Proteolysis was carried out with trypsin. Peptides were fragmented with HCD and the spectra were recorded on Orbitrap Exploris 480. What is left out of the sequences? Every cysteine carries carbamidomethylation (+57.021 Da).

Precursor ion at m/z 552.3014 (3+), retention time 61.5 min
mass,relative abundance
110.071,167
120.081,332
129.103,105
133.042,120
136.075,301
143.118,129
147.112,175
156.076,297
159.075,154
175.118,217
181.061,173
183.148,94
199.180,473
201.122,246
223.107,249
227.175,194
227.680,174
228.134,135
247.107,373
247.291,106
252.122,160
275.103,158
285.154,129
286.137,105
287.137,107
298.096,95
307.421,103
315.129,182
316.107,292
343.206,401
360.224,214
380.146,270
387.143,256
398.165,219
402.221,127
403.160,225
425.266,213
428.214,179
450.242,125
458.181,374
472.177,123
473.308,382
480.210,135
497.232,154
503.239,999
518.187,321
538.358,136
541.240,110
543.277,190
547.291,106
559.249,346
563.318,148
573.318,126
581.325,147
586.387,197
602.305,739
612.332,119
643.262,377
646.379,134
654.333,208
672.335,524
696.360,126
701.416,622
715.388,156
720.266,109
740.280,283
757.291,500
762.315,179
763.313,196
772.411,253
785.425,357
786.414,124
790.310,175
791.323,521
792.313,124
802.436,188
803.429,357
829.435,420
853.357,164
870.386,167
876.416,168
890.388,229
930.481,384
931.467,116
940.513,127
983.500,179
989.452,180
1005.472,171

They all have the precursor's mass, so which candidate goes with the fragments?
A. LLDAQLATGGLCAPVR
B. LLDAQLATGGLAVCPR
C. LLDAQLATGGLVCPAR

C

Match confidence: 0.99
Peak labels: 133.04 (imm C(cam)), 175.12 (y1), 199.18 (a2), 227.18 (b2), 228.13 (internal GGL), 252.12 (y4²⁺), 315.13 (internal DAQ), 343.21 (y3), 428.21 (internal LDAQ), 503.24 (y4), 602.31 (y5), 715.39 (y6), 772.41 (y7), 829.44 (y8), 930.48 (y9), 940.51 (b10), 983.50 (y10-H2O)